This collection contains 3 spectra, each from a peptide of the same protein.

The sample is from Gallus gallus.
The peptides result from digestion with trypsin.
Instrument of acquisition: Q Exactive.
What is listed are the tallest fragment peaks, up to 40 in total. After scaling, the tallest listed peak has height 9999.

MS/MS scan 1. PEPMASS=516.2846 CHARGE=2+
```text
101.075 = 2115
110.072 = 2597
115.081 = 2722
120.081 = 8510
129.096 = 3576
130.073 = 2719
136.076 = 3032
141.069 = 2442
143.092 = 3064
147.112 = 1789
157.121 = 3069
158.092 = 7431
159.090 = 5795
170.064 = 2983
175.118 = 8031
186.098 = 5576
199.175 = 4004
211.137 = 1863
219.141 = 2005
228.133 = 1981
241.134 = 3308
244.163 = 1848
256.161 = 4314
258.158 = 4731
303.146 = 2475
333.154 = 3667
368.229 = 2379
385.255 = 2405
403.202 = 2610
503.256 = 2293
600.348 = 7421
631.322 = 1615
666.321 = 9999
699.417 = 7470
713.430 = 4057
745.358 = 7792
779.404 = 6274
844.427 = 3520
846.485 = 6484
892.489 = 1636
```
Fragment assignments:
ion	m/z
immonium F	120.081
a2	158.092
y1	175.118
b3	333.154
y3-NH3	368.229
y3	385.255
y5	600.348
y6	699.417
y7	846.485
Best candidate: NAFVSQPIR
Chance of being right: 0.99

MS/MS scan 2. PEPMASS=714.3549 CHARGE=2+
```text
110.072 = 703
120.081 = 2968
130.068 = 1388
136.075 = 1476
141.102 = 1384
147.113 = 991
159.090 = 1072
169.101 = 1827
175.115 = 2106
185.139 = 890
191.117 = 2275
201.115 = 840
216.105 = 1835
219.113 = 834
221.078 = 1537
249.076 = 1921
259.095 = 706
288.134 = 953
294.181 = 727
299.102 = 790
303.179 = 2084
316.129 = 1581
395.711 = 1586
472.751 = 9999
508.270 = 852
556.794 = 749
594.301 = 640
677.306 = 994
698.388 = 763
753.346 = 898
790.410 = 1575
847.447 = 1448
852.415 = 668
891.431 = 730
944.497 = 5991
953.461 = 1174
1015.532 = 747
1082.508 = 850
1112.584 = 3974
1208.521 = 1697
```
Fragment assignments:
ion	m/z
immonium Y	136.075
immonium W	159.090
a2	288.134
b2	316.129
y6 2+	395.711
y8 2+	472.751
y9 2+	508.270
y10 2+	556.794
y4	594.301
y6	790.410
y7	847.447
y8	944.497
y9	1015.532
y10	1112.584
Best candidate: WEPAPGPVQQYR
Chance of being right: 0.99
Likely interfering peptide: VC[+45.9877]VETVESGTMTK, 2+, precursor 715.32. Ions: y1 147.113, y7 753.346, y8 852.415, y9 953.461, y10 1082.508

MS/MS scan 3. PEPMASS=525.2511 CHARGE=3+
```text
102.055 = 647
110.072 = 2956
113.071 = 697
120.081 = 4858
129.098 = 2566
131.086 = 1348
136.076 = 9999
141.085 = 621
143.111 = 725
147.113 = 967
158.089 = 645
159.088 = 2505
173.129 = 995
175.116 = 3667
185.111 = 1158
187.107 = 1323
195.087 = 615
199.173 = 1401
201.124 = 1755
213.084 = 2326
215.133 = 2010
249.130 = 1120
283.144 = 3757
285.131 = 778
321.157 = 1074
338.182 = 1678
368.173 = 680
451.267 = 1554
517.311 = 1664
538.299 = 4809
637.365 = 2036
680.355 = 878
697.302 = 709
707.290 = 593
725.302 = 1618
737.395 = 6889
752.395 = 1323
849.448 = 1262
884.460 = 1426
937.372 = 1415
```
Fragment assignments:
ion	m/z
immonium H	110.072
immonium Y	136.076
SL-CO internal	173.129
VS internal	187.107
HG internal	195.087
SL internal	201.124
y2-NH3	321.157
y2	338.182
y3	451.267
y4	538.299
y5	637.365
a7	697.302
b7-H2O	707.290
b7	725.302
y6	752.395
y7	849.448
b9	937.372
Best candidate: GTWDHGAPDVSLYR
Chance of being right: 0.99

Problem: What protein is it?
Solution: Collagen alpha-1(XII) chain (COL12A1, P13944).